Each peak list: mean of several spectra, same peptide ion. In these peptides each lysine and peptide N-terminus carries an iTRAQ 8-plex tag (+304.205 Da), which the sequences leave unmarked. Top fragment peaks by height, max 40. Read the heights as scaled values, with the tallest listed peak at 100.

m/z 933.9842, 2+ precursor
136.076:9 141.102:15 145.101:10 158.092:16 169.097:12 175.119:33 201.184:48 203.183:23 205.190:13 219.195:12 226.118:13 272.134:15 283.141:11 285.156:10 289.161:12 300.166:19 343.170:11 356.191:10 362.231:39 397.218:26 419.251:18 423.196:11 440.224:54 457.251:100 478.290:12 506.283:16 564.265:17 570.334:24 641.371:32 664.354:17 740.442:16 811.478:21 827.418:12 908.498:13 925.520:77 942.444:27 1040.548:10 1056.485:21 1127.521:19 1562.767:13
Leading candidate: GGSTGYDNAVALPAGGR, 99%
Formula: C72[13C]7H127N24[15N]O27 | Calculated mass: 1865.9538 Da | Matched intensity: 78% | Cleavages seen: 13 of 16
Assignments:
175.119,y1
289.161,y3
457.251,y5
570.334,y6
641.371,y7
740.442,y8
811.478,y9
925.520,y10
1040.548,y11
362.231,b1
419.251,b2
506.283,b3
664.354,b5
827.418,b6
942.444,b7
1056.485,b8
1127.521,b9
158.092,y1-NH3
272.134,y3-NH3
343.170,y4-NH3
440.224,y5-NH3
908.498,y10-NH3
478.290,a3
141.102,PA-CO internal
169.097,PA internal
226.118,PAG internal
283.141,PAGG internal
285.156,NAV internal
356.191,NAVA internal
136.076,Imm-Y

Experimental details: Sample species: Arabidopsis thaliana. Dissociation method: HCD.